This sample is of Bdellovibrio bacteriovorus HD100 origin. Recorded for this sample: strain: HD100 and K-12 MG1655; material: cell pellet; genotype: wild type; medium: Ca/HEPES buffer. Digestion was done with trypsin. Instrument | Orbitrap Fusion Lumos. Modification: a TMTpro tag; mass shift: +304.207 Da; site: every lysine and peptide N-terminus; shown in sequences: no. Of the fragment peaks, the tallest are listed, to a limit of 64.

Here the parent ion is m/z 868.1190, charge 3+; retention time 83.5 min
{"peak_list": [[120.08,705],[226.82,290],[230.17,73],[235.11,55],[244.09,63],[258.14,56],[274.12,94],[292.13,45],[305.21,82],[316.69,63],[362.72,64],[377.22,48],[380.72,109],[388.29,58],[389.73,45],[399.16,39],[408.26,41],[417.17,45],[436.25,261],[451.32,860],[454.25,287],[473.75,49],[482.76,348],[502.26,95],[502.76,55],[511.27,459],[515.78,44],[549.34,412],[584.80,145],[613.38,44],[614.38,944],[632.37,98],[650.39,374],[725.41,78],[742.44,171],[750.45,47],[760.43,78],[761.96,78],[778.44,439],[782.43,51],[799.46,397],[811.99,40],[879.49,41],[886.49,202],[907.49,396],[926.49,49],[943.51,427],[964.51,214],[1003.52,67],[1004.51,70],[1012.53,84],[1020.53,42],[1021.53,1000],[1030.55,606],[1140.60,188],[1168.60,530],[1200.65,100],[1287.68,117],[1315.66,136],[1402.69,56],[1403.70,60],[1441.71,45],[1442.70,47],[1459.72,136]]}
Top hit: MLTQEGGFFSGISGSGQYK (confidence 60%) / MLTQEGGFFSGLSGSGQYK (confidence 35%)
The sequence fits with Ile and with Leu.
Neutral mass: 2601.335 Da
Peak assignments for the first candidate:
120.08  Imm-F
235.11  internal-FS
244.09  internal-EGG
258.14  internal-SGI
292.13  internal-QY
305.21  tag ion
408.26  a1
436.25  b1
451.32  y1
515.78  y7^2
549.34  b2
614.38  y2
632.37  b3-H2O
650.39  b3
725.41  y3-NH3
742.44  y3
750.45  a4
760.43  b4-H2O
778.44  b4
782.43  y4-NH3
799.46  y4
879.49  a5
886.49  y5
907.49  b5
926.49  y6-NH3
943.51  y6
964.51  b6
1003.52  b7-H2O
1004.51  b7-NH3
1012.53  y7-H2O
1021.53  b7
1030.55  y7
1140.60  a8
1168.60  b8
1200.65  y9
1287.68  y10
1315.66  b9
1402.69  b10
1403.70  b10 13C
1441.71  b11-H2O
1442.70  b11-NH3
1459.72  b11